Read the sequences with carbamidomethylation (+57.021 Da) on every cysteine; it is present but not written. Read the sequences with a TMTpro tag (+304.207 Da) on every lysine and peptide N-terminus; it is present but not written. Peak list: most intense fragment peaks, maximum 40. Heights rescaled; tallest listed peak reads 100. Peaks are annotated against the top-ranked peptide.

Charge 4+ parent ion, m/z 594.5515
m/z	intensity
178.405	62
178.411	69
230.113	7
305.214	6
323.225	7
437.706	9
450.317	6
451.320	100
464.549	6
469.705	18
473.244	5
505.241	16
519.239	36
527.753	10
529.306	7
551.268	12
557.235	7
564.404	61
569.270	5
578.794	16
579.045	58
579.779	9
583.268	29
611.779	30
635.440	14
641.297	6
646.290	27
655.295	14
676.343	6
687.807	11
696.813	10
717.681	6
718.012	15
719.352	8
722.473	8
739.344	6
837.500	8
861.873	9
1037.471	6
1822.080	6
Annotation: 230.113 is internal TQ; 305.214 is cleaved tag; 451.320 is y1; 469.705 is b5^2+; 519.239 is b6^2+; 529.306 is b2; 564.404 is y2; 583.268 is b7^2+; 611.779 is b8^2+; 635.440 is y3; 646.290 is b9-18^2+; 655.295 is b9^2+; 676.343 is b3; 696.813 is b10-18^2+; 722.473 is y4; 837.500 is y5; 861.873 is b13-18^2+; 1037.471 is b6
Best hit: SHM(+15.99)M(+15.99)DVQGSTQDSAIK 99%
Mods: oxidation on M3 and oxidation on M4 | Elemental formula: C85[13C]14H165N23[15N]4O35S2 | Theoretical neutral mass: 2374.1754 Da | Error: +0.6 ppm | Protein match: Protein disulfide-isomerase A4 (PDIA4, P13667) | Protein positions: 371-386 | Measured neutral mass: 2374.177 Da | Stretches of unproven order: S1-H2, M4-D5, T10-Q11

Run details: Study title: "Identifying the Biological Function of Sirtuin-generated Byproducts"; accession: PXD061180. The sample material stems from Homo sapiens. Experimental condition: strain: HCT116; material: cell lysate; extract: soluble fraction after 48-58 °C heat gradient; multiplexed treatments: water control, O-acetyl-ADP-ribose, ADP-ribose, nicotinamide, NAD, AMP (1 mM each). Peptides were generated by digestion with trypsin. MS/MS on Orbitrap Fusion Lumos, fragmentation by HCD.